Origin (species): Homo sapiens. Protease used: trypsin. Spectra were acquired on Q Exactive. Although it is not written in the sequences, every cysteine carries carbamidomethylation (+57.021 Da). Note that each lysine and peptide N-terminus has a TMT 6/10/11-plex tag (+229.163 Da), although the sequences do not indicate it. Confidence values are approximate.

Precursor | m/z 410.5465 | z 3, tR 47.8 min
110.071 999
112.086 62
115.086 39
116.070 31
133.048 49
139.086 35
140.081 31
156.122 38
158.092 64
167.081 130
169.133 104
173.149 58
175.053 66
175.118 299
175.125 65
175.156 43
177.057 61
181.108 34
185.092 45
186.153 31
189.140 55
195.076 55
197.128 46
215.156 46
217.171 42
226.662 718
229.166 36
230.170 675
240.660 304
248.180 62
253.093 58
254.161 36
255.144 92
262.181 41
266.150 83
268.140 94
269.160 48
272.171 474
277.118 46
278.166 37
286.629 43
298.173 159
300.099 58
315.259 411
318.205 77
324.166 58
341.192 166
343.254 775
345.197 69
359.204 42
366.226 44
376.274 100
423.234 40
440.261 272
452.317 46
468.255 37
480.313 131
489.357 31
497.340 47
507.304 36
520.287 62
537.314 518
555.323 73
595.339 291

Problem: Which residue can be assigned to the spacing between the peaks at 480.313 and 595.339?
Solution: Spacing 115.026 -> aspartate (D), residue mass 115.027.

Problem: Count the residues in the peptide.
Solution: It has 8 residues.

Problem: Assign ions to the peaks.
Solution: 110.071: imm H | 112.086: imm R-17 | 158.092: y1-17 | 169.133: int(PV-28) | 175.118: y1 | 197.128: int(PV) | 230.170: tag ion | 240.660: b2(2+) | 253.093: int(HD) | 254.161: y2-18 | 255.144: y2-17 | 269.160: y5-98(2+) | 272.171: y2 | 298.173: b3(2+) | 315.259: a1 | 341.192: y3-98 | 343.254: b1 | 440.261: y4-98 | 452.317: a2 | 480.313: b2 | 537.314: y5-98 | 595.339: b3

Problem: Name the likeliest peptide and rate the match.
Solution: IHDPVS[Phospho]PR, near certain, 99%

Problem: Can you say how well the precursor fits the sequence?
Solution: Using the theoretical m/z of 410.5462, one obtains an error of +0.7 ppm.

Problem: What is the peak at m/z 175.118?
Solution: Ion y1 is the peak at m/z 175.118: the last residue (R), charge 1+.

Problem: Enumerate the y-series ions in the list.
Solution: y1 and y2.

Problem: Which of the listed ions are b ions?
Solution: b1, b2 and b3.